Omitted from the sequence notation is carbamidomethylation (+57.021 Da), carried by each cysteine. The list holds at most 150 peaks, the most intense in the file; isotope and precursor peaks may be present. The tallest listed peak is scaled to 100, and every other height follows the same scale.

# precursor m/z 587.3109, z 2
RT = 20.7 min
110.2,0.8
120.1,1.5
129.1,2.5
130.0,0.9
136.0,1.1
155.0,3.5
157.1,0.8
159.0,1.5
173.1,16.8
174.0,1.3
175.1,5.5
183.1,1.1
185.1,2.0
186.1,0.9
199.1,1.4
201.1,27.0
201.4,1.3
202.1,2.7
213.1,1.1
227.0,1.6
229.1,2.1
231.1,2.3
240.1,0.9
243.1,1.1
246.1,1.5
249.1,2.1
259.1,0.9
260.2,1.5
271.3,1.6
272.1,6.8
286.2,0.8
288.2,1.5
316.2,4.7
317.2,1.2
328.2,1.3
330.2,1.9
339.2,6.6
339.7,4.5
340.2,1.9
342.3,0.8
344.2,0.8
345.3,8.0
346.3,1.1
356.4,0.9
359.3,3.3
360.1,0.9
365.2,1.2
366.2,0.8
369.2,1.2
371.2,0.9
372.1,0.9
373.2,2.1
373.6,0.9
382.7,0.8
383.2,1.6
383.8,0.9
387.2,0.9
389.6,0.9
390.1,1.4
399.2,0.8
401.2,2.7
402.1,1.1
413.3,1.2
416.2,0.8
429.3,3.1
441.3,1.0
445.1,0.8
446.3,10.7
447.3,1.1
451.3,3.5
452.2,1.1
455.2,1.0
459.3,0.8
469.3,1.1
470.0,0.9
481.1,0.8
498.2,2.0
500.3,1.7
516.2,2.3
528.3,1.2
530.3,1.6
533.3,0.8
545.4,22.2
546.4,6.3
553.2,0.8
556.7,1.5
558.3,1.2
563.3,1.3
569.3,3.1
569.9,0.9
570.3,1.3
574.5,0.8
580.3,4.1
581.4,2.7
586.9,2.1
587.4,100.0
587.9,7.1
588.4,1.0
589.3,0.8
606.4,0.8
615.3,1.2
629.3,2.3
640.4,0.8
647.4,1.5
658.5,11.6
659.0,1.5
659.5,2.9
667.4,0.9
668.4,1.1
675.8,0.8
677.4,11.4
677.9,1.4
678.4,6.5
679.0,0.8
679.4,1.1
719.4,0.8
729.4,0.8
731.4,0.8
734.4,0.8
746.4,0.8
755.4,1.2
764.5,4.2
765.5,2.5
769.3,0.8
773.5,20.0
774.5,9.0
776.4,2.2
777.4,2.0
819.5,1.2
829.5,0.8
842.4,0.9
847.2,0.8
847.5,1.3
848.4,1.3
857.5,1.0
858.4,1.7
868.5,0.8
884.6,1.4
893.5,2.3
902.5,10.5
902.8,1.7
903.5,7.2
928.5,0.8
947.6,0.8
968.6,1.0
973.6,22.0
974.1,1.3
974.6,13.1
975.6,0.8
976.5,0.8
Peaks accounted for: 175.1 (y1), 288.2 (y2), 345.3 (y3), 446.3 (y4), 545.4 (y5), 658.5 (y6), 773.5 (y7), 902.5 (y8), 973.6 (y9), 201.1 (b2), 272.1 (b3), 401.2 (b4), 516.2 (b5), 629.3 (b6), 829.5 (b8), 157.1 (y1-H2O), 429.3 (y4-NH3), 183.1 (b2-H2O), 383.2 (b4-H2O), 498.2 (b5-H2O), 868.5 (b9-H2O), 173.1 (a2), 373.2 (a4), 447.3 (y4 iso1), 546.4 (y5 iso1), 774.5 (y7 iso1)
Possible sequences:
  AEAEDIVTGIR [firm]
PTMs: none | Error: +3.0 ppm | Intensity explained: 38% | Bonds covered: 9 of 10 | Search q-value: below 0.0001 | Protein match: Thioesterase superfamily protein (Nmar_1596, A9A614) | Location: 99-109 | Precursor neutral mass: 1172.607 Da

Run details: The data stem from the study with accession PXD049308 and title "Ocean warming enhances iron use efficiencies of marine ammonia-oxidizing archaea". The sample was prepared from Nitrosopumilus maritimus SCM1. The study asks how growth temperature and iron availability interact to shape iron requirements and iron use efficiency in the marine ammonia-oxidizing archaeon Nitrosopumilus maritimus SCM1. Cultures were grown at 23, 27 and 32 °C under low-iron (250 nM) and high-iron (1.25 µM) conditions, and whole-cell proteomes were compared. Sample details: strain: SCM1; material: whole cells; medium: trace metal clean medium with 1 mM ammonia. Enzymatic digestion was performed using trypsin. Measurements were performed with Orbitrap Fusion as the instrument. Fragment tolerance: 0.5 m/z.